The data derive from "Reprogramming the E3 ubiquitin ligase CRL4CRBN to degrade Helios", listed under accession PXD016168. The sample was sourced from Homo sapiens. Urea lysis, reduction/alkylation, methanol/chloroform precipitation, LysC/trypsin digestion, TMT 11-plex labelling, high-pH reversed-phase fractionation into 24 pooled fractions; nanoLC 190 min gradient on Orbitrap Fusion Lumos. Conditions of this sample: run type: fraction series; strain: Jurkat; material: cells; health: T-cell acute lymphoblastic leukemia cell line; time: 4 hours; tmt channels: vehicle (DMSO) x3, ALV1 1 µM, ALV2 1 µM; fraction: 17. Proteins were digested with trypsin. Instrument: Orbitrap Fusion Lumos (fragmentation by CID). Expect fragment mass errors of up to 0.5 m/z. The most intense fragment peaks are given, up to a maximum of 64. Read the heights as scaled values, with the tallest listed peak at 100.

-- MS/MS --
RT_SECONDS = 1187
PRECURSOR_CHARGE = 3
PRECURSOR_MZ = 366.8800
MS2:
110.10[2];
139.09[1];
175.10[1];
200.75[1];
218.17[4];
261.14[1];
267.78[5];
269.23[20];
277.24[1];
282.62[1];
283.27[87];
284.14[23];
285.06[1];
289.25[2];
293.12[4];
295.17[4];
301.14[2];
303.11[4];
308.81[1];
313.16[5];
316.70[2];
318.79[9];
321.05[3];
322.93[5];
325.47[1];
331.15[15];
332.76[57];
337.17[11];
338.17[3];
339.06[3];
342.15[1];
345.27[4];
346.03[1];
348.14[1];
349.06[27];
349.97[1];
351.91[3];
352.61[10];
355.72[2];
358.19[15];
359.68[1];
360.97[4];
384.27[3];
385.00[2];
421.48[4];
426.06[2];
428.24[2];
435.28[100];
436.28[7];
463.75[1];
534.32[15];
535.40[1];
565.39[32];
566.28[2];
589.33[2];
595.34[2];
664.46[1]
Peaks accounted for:
m/z 435.28: y3+ +PYR
m/z 218.17: y3++
m/z 534.32: y4+ +V
m/z 267.78: y4++
m/z 331.15: b1+ +(tmt)-T
m/z 565.39: b3+ +PH
m/z 283.27: b3++
m/z 332.76: b4++ +V
m/z 436.28: y3+ isotope
m/z 535.40: y4+ isotope
m/z 566.28: b3+ isotope
Shortlist:
- (tmt)-TPHVPYR, probability 99%
Modifications: a TMT 6/10/11-plex tag on the N-terminus
Elemental formula: C48[13C]4H80N13[15N]O12
Matched intensity: 62%
Bonds covered: 3 of 6
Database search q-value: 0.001
Protein match: Kinesin-like protein KIF11 (KIF11, P52732)
Location: 306-312
Precursor neutral mass: 1097.618 Da